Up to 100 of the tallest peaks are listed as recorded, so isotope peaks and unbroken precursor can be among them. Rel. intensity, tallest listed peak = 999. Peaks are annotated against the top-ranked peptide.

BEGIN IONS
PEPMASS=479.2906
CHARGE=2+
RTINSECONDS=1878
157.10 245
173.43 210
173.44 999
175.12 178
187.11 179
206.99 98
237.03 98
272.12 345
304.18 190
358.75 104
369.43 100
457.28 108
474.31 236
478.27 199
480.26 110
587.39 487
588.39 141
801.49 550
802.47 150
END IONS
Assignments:
y1 +R	175.12
y4 +SLV	474.31
y5 +I	587.39
y7 +DV	801.49
b2 +GV	157.10
b3 +D	272.12
y4-17	457.28
y5 M+1	588.39
Peptide matches:
1. GVDVISLVR	secure, 99%
Elemental formula: C42H76N12O13
Theoretical neutral mass: 956.5655 Da

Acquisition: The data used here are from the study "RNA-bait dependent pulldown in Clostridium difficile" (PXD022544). The sample originates from Clostridioides difficile 630. Bait RNAs coupled to adaptor-biotin streptavidin Dynabeads M-270; lysate applied, washed, eluted with LDS sample buffer; LC-MS/MS on Orbitrap Fusion. Sample conditions: strain: 630; material: cell lysate; extract: RNA-bait pull-down eluate (streptavidin beads). The digestion used trypsin. Recorded with HCD fragmentation (instrument: Orbitrap Fusion).